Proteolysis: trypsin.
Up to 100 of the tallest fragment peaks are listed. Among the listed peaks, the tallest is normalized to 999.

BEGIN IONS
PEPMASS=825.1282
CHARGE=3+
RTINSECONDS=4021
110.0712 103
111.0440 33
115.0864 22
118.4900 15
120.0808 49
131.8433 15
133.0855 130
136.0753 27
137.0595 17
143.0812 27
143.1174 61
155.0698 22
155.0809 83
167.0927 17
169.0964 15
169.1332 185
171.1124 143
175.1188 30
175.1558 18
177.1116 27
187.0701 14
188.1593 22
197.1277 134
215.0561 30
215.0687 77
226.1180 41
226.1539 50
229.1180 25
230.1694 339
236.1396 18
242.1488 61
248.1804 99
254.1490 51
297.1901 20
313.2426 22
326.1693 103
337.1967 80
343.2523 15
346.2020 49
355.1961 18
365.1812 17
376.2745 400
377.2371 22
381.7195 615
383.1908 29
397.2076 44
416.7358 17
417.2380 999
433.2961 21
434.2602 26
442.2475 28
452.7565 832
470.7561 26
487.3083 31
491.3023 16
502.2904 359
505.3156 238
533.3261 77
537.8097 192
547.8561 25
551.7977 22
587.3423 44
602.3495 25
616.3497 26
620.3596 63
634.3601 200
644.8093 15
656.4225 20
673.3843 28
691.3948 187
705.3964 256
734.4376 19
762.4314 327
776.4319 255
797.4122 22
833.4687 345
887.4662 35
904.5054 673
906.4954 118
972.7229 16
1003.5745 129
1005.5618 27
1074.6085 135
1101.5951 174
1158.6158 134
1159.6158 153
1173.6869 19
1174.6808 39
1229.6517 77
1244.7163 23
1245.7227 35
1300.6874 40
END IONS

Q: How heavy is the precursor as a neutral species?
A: That works out to 2472.363 Da: (m/z − 1.00728) × 3.

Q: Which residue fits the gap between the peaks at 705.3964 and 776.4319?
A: The step is 71.0355; alanine (A) has residue mass 71.0371 and matches it.

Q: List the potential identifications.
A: (tmt)-FGVSAAAAVAVAAGPVEAAEEK(tmt)
Confidence in the match: 99%

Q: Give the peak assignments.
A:
  120.0808 Imm-F
  226.1180 int(AGP)
  230.1694 intact tag
  242.1488 int(AAV)
  254.1490 int(GPV)
  326.1693 int(PVE)
  376.2745 y1
  377.2371 b1
  383.1908 int(GPVE)
  397.2076 int(PVEA)
  434.2602 b2
  487.3083 y2-H2O
  505.3156 y2
  533.3261 b3
  602.3495 b4-H2O
  616.3497 y3-H2O
  620.3596 b4
  634.3601 y3
  673.3843 b5-H2O
  691.3948 b5
  705.3964 y4
  734.4376 a6
  762.4314 b6
  776.4319 y5
  833.4687 b7
  887.4662 y6-H2O
  904.5054 b8
  1003.5745 b9
  1074.6085 b10
  1101.5951 y8
  1158.6158 y9
  1159.6158 y9 iso1
  1173.6869 b11
  1229.6517 y10
  1244.7163 b12
  1300.6874 y11

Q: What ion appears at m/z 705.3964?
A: That's y4 at m/z 705.3964, in other words the last 4 residues (AEEK), charge 1+.

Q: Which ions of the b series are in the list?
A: b1, b2, b3, b4, b5, b6, b7, b8, b9, b10, b11 and b12.

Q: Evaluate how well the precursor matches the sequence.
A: -0.1 ppm, based on a calculated m/z of 825.1283.